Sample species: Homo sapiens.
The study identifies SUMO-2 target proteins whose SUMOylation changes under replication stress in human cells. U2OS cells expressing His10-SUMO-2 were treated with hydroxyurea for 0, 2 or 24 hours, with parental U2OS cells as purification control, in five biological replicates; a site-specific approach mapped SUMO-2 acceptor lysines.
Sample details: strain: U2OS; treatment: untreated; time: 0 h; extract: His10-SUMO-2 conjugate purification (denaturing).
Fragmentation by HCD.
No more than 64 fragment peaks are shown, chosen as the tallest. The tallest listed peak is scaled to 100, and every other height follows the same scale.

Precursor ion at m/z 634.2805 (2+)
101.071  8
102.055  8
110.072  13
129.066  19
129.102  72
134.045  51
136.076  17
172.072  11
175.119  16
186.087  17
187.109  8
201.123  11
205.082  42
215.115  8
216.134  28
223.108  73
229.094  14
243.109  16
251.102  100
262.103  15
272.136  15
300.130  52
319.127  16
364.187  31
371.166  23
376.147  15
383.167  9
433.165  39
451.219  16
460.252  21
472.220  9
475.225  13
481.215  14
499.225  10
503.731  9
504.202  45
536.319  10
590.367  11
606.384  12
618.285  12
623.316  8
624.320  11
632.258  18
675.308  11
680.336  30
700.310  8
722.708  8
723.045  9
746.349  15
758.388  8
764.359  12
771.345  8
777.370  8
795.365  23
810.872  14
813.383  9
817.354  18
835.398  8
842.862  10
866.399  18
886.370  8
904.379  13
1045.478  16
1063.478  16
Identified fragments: 134.045 = y1 +D | 205.082 = y2 +A | 262.103 = y3 +G | 319.127 = y4 +G | 376.147 = y5 +G | 433.165 = y6 +G | 504.202 = y7 +A | 632.258 = y9 +GA | 817.354 = y12 +GGA | 904.379 = y13 +S | 251.102 = b2 +SY | 364.187 = b3 +L | 451.219 = b4 +S | 764.359 = b9 | 835.398 = b10 +A | 1063.478 = b14 | 886.370 = y13-18 | 618.285 = b7-18 | 675.308 = b8-18 | 746.349 = b9-18 | 1045.478 = b14-18 | 223.108 = a2 | 101.071 = int(GA-28) | 129.066 = int(GA) | 172.072 = int(GGG) | 186.087 = int(GGA) | 201.123 = int(LS) | 229.094 = int(GGGG) | 243.109 = int(GGAG) | 136.076 = Imm-Y
Potential peptides:
* SYLSGGAGAAGGGGAD (prob. 99%)
Modifications: none; Formula: C51H78N16O22; Error: -1.0 ppm; Matched intensity: 57%; Source protein: Transcriptional repressor protein YY1 (YY1, P25490); Location: 184-199; Order not fixed by the main ion series: S1-Y2, G5-A7, G8-A9